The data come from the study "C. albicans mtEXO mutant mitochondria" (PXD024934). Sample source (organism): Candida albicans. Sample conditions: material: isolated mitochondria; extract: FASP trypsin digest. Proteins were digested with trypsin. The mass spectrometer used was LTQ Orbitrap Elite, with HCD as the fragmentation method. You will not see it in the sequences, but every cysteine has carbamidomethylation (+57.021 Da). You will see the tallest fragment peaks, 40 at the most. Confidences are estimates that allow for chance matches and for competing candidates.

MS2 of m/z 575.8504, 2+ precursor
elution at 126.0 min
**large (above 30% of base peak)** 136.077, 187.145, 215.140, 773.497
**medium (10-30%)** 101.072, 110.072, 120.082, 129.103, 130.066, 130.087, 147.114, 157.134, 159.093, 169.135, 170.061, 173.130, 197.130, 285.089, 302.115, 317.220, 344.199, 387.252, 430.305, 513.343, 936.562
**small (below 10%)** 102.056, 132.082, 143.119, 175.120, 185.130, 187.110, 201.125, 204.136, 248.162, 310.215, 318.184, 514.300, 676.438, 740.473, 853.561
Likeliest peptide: TLYPVFLGLK
Match confidence: 99%
PTMs: none
Precursor error: +5.6 ppm
Intensity explained: 62%
Protein: Aminopeptidase 2 (APE2, Q59KZ1)
Position in protein: 547-556
Protein's organism: Candida albicans
Order not shown by the fragments: T1-L2, V5-F6, G8-L9
Assigned peaks:
| m/z | ion |
|---|---|
| 147.114 | y1 |
| 317.220 | y3 |
| 430.305 | y4 |
| 676.438 | y6 |
| 773.497 | y7 |
| 387.252 | y7++ |
| 936.562 | y8 |
| 215.140 | b2 |
| 129.103 | y1-H2O |
| 130.087 | y1-NH3 |
| 197.130 | b2-H2O |
| 187.145 | a2 |
| 318.184 | internal FLG |
| 344.199 | internal PVF |
| 120.082 | imm(F) |
| 136.077 | imm(Y) |